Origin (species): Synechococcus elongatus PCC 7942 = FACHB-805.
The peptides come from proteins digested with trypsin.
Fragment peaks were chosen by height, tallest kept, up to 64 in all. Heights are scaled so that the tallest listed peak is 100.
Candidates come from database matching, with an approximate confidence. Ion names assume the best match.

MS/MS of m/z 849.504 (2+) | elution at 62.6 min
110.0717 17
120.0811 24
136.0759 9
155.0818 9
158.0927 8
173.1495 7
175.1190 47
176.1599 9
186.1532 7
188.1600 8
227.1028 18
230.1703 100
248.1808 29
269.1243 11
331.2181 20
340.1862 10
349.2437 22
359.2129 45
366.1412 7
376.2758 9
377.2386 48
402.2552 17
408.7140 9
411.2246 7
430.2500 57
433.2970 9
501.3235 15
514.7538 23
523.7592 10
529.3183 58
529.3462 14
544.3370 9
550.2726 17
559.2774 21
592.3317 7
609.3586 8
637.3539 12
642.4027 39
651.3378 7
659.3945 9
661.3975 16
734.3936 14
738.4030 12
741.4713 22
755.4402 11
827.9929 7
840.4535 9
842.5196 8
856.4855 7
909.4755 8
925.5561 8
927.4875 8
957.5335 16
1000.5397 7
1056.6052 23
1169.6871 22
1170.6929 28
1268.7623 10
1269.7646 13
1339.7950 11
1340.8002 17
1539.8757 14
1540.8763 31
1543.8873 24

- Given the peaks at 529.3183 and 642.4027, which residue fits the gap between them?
  Observed difference: 113.0844. Matching residue: leucine or isoleucine (L/I). Residue mass: 113.0841.

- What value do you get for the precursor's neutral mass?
  1696.993 Da [(m/z − 1.00728) × 2].

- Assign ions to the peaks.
  175.12: y(1) +R, 529.35: y(5), 755.44: y(7) +PE, 856.49: y(8) +T, 957.53: y(9) +T, 1056.61: y(10) +V, 1169.69: y(11) +I, 1268.76: y(12) +V, 1339.80: y(13) +A, 359.21: b(1) +(+229.16)-E, 430.25: b(2) +A, 529.32: b(3) +V, 642.40: b(4) +I, 741.47: b(5) +V, 842.52: b(6) +T, 158.09: y(1)-NH3, 661.40: y(13)-H2O²⁺, 925.56: b(7)-H2O, 331.22: a(1), 402.26: a(2), 501.32: a(3), 227.10: PE internal, 340.19: PEI internal, 411.22: PEIA internal, 230.17: tag ion, 1170.69: y(11) iso1, 1269.76: y(12) iso1, 1340.80: y(13) iso1

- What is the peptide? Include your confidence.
  (+229.16)-EAVIVTTPEIAAVR
Certainty: near certain, 99%

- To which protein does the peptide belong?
  Septum site-determining protein MinD (Synpcc7942_0896, Q31PU3), residues 137 to 150.

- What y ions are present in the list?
  y1, y5, y7, y8, y9, y10, y11, y12 and y13.

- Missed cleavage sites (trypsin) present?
  None.

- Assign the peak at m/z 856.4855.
  m/z 856.4855 is identified as y(8), representing the last 8 residues (TPEIAAVR), charge 1+.